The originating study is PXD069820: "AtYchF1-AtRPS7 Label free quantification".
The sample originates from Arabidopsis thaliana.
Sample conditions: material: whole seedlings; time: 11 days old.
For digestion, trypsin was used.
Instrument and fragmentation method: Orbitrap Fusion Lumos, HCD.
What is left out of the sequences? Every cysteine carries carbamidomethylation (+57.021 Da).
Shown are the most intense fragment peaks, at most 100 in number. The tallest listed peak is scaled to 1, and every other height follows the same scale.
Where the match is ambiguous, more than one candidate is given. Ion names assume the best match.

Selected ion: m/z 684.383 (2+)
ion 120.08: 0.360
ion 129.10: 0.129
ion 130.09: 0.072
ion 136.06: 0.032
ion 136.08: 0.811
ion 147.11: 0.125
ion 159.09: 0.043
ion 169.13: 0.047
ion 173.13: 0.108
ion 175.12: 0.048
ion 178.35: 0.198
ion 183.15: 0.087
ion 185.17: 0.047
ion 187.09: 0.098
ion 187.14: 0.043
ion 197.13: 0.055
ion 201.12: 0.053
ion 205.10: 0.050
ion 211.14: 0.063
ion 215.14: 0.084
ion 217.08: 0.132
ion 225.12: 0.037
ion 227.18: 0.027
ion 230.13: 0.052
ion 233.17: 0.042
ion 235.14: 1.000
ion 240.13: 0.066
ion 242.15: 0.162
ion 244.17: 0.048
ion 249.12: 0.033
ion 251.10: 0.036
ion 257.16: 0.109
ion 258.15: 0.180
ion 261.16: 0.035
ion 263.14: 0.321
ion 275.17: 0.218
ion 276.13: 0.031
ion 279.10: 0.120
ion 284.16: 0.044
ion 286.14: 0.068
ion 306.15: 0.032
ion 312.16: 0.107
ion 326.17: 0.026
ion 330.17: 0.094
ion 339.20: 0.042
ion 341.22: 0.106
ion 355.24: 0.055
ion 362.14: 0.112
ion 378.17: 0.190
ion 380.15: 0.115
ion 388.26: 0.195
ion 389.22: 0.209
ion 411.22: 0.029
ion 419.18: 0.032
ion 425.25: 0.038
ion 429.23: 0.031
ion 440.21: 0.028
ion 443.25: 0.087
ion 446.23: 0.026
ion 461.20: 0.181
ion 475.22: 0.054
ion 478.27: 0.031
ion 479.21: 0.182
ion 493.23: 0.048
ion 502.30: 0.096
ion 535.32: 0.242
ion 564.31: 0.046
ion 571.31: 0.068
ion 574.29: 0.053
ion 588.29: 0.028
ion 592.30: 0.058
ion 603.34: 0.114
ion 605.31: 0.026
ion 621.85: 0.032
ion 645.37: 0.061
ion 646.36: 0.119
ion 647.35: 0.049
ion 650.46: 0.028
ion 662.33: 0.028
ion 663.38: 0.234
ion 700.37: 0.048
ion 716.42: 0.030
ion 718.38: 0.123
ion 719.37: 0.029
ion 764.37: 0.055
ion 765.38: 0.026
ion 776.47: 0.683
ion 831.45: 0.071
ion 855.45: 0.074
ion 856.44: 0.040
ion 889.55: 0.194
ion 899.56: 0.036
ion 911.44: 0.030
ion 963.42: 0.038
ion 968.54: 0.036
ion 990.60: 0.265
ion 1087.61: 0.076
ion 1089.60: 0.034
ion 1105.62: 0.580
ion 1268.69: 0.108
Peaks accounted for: y1 +K at 147.11; y2 +Q at 275.17; y3 +I at 388.26; y4 +F at 535.32; y5 +Q at 663.38; y6 +L at 776.47; y7 +I at 889.55; y8 +T at 990.60; y9 +D at 1105.62; y10 +Y at 1268.69; b2 +VY at 263.14; b3 +D at 378.17; b4 +T at 479.21; b5 +I at 592.30; y1-H2O at 129.10; y1-NH3 at 130.09; y2-H2O at 257.16; y2-NH3 at 258.15; y5-NH3 at 646.36; y9-H2O at 1087.61; b4-H2O at 461.20; b5-H2O at 574.29; a2 at 235.14; a5 at 564.31; TI-CO internal at 187.14; TI-H2O internal at 197.13; TI internal at 215.14; DT internal at 217.08; IL internal at 227.18; FI-CO internal at 233.17; LQ internal at 242.15; YD-CO internal at 251.10; FI internal at 261.16; QF internal at 276.13; YD internal at 279.10; DTI-H2O internal at 312.16; DTI internal at 330.17; ILQ internal at 355.24; YDT-H2O internal at 362.14; YDT internal at 380.15; LQF internal at 389.22; DTIL internal at 443.25; YDTI internal at 493.23; ILQF internal at 502.30; immonium F at 120.08; immonium Y at 136.08
Candidate sequences:
* VYDTILQFIQK | confident, 99%
Chemical formula: C65H102N14O18; Calculated mass: 1366.7497 Da; Neutral mass: 1366.751 Da